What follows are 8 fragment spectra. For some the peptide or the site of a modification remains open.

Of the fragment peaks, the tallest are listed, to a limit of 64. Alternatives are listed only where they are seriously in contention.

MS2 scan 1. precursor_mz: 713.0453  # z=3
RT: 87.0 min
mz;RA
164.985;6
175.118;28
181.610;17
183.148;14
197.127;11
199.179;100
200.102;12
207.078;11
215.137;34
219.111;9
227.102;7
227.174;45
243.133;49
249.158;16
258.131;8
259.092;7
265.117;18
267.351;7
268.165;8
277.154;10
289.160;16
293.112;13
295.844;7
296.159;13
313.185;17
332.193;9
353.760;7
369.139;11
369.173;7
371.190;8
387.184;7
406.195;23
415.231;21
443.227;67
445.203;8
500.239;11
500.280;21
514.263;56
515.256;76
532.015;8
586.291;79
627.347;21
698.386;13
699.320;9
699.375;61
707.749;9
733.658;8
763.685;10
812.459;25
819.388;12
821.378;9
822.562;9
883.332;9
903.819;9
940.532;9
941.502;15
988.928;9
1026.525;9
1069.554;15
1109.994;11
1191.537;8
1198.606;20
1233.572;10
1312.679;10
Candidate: [-18.0106]-EAIFALAQIEQELIAPENR
Reliability: 0.75
Observed mass: 2136.114 Da
Fragment assignments: [(175.118, "y(1)"), (289.160, "y(2)"), (515.256, "y(4)"), (258.131, "y(4)^2"), (586.291, "y(5)"), (699.375, "y(6)"), (812.459, "y(7)"), (941.502, "y(8)"), (1069.554, "y(9)"), (1198.606, "y(10)"), (296.159, "b(3)"), (443.227, "b(4)"), (514.263, "b(5)"), (627.347, "b(6)"), (698.386, "b(7)"), (268.165, "a(3)"), (415.231, "a(4)"), (199.179, "int(LI-CO)"), (200.102, "int(AQ)"), (215.137, "int(IE-CO)"), (219.111, "int(FA)"), (227.102, "int(PE)"), (227.174, "int(LI)"), (243.133, "int(IE)"), (313.185, "int(LAQ)"), (332.193, "int(AIF)"), (371.190, "int(QIE)")]

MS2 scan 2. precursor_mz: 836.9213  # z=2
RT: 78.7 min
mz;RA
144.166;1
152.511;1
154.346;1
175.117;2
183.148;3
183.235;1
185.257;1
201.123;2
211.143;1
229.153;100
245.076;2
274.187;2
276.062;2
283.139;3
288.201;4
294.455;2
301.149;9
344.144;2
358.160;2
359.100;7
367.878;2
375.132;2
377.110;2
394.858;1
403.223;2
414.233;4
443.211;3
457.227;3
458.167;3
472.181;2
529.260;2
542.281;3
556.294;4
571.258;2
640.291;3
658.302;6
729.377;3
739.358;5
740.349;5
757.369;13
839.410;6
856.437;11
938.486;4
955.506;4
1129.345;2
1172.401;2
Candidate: NSVIDEVVVC[+57.0215]DTIPL
Reliability: 0.99
PTMs: carbamidomethylation on C10
Calculated mass: 1671.8389 Da
Share of listed intensity explained: 83%
Observed mass: 1671.828 Da
Order not fixed by the main ion series: N1-V3, C10-I13, P14-L15
Fragment assignments: [(229.153, "y(2)"), (301.149, "b(3)"), (414.233, "b(4)"), (529.260, "b(5)"), (658.302, "b(6)"), (757.369, "b(7)"), (856.437, "b(8)"), (955.506, "b(9)"), (211.143, "y(2)-H2O"), (283.139, "b(3)-H2O"), (640.291, "b(6)-H2O"), (739.358, "b(7)-H2O"), (740.349, "b(7)-NH3"), (839.410, "b(8)-NH3"), (938.486, "b(9)-NH3"), (729.377, "a(7)"), (245.076, "int(DE)"), (276.062, "int(C[+57.0215]D)"), (344.144, "int(DEV)"), (358.160, "int(IDE)"), (359.100, "int(C[+57.0215]DT-H2O)"), (375.132, "int(VC[+57.0215]D)"), (377.110, "int(C[+57.0215]DT)"), (443.211, "int(DEVV)"), (457.227, "int(VIDE)")]

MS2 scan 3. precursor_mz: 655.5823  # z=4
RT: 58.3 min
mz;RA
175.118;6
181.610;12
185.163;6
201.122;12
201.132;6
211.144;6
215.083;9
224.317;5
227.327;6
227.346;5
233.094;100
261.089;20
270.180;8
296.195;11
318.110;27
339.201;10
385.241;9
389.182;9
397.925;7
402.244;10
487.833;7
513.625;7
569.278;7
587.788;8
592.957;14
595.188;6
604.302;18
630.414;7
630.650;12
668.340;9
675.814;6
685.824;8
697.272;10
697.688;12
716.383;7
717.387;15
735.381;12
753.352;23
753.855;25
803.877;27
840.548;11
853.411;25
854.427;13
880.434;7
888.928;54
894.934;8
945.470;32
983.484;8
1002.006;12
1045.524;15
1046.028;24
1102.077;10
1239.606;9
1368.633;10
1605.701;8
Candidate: C[+57.0215]VGVISLIAVTHEQQEHISDNLR selected as M+1
Reliability: 0.90
PTMs: carbamidomethylation on C1
Calculated mass: 2617.3282 Da
Share of listed intensity explained: 52%
Observed mass: 2618.300 Da (M+1 peak)
Order not fixed by the main ion series: C1-V4, E16-H17, S19-D20, N21-L22
Fragment assignments: [(175.118, "y(1)"), (402.244, "y(3)"), (604.302, "y(5)"), (717.387, "y(6)"), (983.484, "y(8)"), (1239.606, "y(10)"), (1368.633, "y(11)"), (753.352, "y(12)^2"), (803.877, "y(13)^2"), (853.411, "y(14)^2"), (569.278, "y(14)^3"), (888.928, "y(15)^2"), (592.957, "y(15)^3"), (945.470, "y(16)^2"), (630.650, "y(16)^3"), (1002.006, "y(17)^2"), (668.340, "y(17)^3"), (1045.524, "y(18)^2"), (1102.077, "y(19)^2"), (675.814, "y(11)-H2O^2"), (201.122, "int(IS)"), (270.180, "int(GVI)"), (385.241, "int(SLIA)"), (753.855, "y(12)^2 iso1"), (1046.028, "y(18)^2 iso1")]

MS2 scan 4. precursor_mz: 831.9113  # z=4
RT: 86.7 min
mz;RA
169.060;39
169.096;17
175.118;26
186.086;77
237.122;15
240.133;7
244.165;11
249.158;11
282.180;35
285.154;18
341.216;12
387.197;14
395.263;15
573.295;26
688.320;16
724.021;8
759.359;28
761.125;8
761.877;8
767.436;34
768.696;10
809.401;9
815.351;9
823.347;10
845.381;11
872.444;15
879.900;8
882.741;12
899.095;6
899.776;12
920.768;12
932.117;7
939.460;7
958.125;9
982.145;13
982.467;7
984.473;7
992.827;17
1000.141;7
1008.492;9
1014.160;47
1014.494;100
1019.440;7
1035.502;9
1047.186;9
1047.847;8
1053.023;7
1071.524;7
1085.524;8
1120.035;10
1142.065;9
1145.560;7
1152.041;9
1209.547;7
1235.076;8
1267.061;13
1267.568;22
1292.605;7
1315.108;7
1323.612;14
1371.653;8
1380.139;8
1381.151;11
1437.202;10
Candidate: GQVPALLLDDGTLLTEGVAIM[+15.9949]QYLADSVPDR and a potassium ion in place of a proton (+37.956 Da), position not fixed by the fragments
Reliability: 0.40
Observed mass: 3323.616 Da
Fragment assignments: [(175.118, "y(1)"), (387.197, "y(3)"), (573.295, "y(5)"), (688.320, "y(6)"), (759.359, "y(7)"), (872.444, "y(8)"), (1035.502, "y(9)"), (1152.041, "y(21)^2"), (1209.547, "y(22)^2"), (1267.061, "y(23)^2"), (1323.612, "y(24)^2"), (1380.139, "y(25)^2"), (186.086, "b(2)"), (285.154, "b(3)"), (1145.560, "y(10)-H2O"), (1235.076, "y(23)-CH4SO^2"), (1315.108, "y(24)-NH3^2"), (1371.653, "y(25)-NH3^2"), (169.060, "b(2)-NH3"), (282.180, "int(PAL)"), (341.216, "int(GVAI)"), (395.263, "int(PALL)"), (1267.568, "y(23)^2 iso1")]

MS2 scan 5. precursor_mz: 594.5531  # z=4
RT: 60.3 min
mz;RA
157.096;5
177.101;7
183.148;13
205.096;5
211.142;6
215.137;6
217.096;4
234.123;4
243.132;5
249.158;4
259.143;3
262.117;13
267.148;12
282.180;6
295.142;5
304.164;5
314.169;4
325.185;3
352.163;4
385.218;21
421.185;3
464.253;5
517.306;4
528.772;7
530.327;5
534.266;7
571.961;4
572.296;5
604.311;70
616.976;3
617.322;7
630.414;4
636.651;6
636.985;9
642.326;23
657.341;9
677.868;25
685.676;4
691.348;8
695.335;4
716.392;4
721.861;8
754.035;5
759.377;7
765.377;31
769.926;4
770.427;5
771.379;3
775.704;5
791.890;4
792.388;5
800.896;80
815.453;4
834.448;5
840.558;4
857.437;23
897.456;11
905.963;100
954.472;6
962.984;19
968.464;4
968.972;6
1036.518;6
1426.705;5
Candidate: VGFFNPIASEKEEGTRLDLD[-18.0106]R
Reliability: 0.80
Observed mass: 2374.183 Da
Fragment assignments: [(385.218, "y(3)"), (464.253, "y(8)^2"), (528.772, "y(9)^2"), (657.341, "y(11)^2"), (721.861, "y(12)^2"), (765.377, "y(13)^2"), (800.896, "y(14)^2"), (534.266, "y(14)^3"), (857.437, "y(15)^2"), (571.961, "y(15)^3"), (905.963, "y(16)^2"), (604.311, "y(16)^3"), (962.984, "y(17)^2"), (642.326, "y(17)^3"), (1036.518, "y(18)^2"), (691.348, "y(18)^3"), (759.377, "y(20)^3"), (157.096, "b(2)"), (304.164, "b(3)"), (791.890, "y(14)-H2O^2"), (792.388, "y(14)-NH3^2"), (897.456, "y(16)-NH3^2"), (954.472, "y(17)-NH3^2"), (177.101, "int(GF-CO)"), (183.148, "int(PI-CO)"), (205.096, "int(GF)"), (211.142, "int(PI)"), (234.123, "int(FN-CO)"), (262.117, "int(FN)"), (267.148, "int(FF-CO)"), (282.180, "int(PIA)"), (295.142, "int(FF)"), (325.185, "int(NPI)"), (352.163, "int(GFF)"), (572.296, "y(15)^3 iso1")]

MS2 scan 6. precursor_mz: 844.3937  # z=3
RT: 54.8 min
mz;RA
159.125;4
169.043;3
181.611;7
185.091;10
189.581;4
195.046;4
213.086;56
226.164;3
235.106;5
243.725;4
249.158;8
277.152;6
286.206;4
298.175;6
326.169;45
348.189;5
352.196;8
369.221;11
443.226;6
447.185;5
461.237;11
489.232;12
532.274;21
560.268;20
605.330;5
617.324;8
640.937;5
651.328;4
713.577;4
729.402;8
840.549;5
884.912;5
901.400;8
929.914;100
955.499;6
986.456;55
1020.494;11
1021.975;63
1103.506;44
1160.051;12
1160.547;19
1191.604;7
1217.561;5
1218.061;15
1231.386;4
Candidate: PDIYAIGDC[+57.0215]ASC[+57.0215]PRPEGGFVPPR
Reliability: 0.90
PTMs: carbamidomethylation on C9 and carbamidomethylation on C12
Calculated mass: 2530.1733 Da
Share of listed intensity explained: 82%
Observed mass: 2530.159 Da
Order not fixed by the main ion series: D8-R14, P15-E16, G17-V20, P21-R23
Fragment assignments: [(369.221, "y(3)"), (729.402, "y(7)"), (955.499, "y(9)"), (901.400, "y(16)^2"), (929.914, "y(17)^2"), (986.456, "y(18)^2"), (1021.975, "y(19)^2"), (1103.506, "y(20)^2"), (1160.051, "y(21)^2"), (1217.561, "y(22)^2"), (213.086, "b(2)"), (326.169, "b(3)"), (489.232, "b(4)"), (560.268, "b(5)"), (352.196, "y(3)-NH3"), (185.091, "a(2)"), (298.175, "a(3)"), (461.237, "a(4)"), (532.274, "a(5)"), (235.106, "int(YA)"), (249.158, "int(IY-CO)"), (277.152, "int(IY)"), (348.189, "int(IYA)"), (1160.547, "y(21)^2 iso1")]

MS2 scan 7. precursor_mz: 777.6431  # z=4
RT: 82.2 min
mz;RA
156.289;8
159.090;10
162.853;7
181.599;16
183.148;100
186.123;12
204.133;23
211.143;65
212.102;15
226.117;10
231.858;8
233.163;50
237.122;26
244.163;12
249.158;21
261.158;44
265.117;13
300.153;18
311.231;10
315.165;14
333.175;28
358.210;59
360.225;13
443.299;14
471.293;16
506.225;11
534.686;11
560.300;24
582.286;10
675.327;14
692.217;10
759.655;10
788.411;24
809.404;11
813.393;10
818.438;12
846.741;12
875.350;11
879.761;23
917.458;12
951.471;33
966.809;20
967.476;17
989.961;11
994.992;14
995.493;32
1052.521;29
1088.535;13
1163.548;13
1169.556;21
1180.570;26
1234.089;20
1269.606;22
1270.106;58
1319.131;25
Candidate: PLFIVAEYWSHEVDKLQTYIDQVEGK
Reliability: 0.99
PTMs: none
Calculated mass: 3106.5652 Da
Share of listed intensity explained: 78%
Observed mass: 3106.543 Da
Order not fixed by the main ion series: P1-L2, Y8-W9, S10-L16, Q22-V23, G25-K26
Fragment assignments: [(204.133, "y(2)"), (333.175, "y(3)"), (560.300, "y(5)"), (675.327, "y(6)"), (788.411, "y(7)"), (951.471, "y(8)"), (1052.521, "y(9)"), (1180.570, "y(10)"), (994.992, "y(17)^2"), (1169.556, "y(19)^2"), (1234.089, "y(20)^2"), (1269.606, "y(21)^2"), (846.741, "y(21)^3"), (1319.131, "y(22)^2"), (879.761, "y(22)^3"), (917.458, "y(23)^3"), (211.143, "b(2)"), (358.210, "b(3)"), (471.293, "b(4)"), (186.123, "y(2)-H2O"), (315.165, "y(3)-H2O"), (1163.548, "y(10)-NH3"), (582.286, "y(10)-NH3^2"), (183.148, "a(2)"), (443.299, "a(4)"), (233.163, "int(LF-CO)"), (237.122, "int(TY-CO)"), (261.158, "int(LF)"), (265.117, "int(TY)"), (300.153, "int(VAE)"), (360.225, "int(FIV)"), (159.090, "imm. W"), (995.493, "y(17)^2 iso1"), (1270.106, "y(21)^2 iso1")]

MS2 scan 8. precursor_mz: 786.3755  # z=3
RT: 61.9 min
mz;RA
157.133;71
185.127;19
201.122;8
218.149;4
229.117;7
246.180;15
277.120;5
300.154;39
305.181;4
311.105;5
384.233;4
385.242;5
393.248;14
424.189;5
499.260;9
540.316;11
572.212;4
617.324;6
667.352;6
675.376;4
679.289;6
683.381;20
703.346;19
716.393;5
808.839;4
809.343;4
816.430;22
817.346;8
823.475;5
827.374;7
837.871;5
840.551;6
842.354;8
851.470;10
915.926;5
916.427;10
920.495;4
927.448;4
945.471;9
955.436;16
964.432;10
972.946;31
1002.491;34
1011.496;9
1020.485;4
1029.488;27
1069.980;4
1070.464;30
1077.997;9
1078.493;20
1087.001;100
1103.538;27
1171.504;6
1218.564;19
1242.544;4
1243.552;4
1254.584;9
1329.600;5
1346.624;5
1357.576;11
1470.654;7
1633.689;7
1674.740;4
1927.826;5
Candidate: AIDLNRPAC[+57.0215]QDTGEIM[+31.9898]FFVK
Reliability: 0.90
PTMs: carbamidomethylation on C9 and dioxidation on M16
Calculated mass: 2356.1192 Da
Share of listed intensity explained: 78%
Observed mass: 2356.105 Da
Order not fixed by the main ion series: A1-I2, P7-A8, V19-K20
Fragment assignments: [(246.180, "y(2)"), (393.248, "y(3)"), (540.316, "y(4)"), (703.346, "y(5)"), (816.430, "y(6)"), (945.471, "y(7)"), (1002.491, "y(8)"), (1103.538, "y(9)"), (1218.564, "y(10)"), (1346.624, "y(11)"), (1674.740, "y(14)"), (837.871, "y(14)^2"), (915.926, "y(15)^2"), (972.946, "y(16)^2"), (1029.488, "y(17)^2"), (1087.001, "y(18)^2"), (185.127, "b(2)"), (300.154, "b(3)"), (683.381, "b(6)"), (851.470, "b(8)"), (1011.496, "b(9)"), (1254.584, "b(11)"), (1329.600, "y(11)-NH3"), (964.432, "y(16)-NH3^2"), (1020.485, "y(17)-H2O^2"), (1077.997, "y(18)-H2O^2"), (1078.493, "y(18)-NH3^2"), (157.133, "a(2)"), (823.475, "a(8)"), (201.122, "int(ID-CO)"), (229.117, "int(ID)"), (277.120, "int(IM[+31.9898])"), (311.105, "int(M[+31.9898]F)"), (384.233, "int(LNR)"), (424.189, "int(IM[+31.9898]F)"), (499.260, "int(DLNR)"), (572.212, "int(PAC[+57.0215]QD)"), (916.427, "y(15)^2 iso1")]

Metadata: Proteolysis: trypsin. Spectra were acquired by HCD fragmentation; the instrument was Orbitrap Fusion Lumos.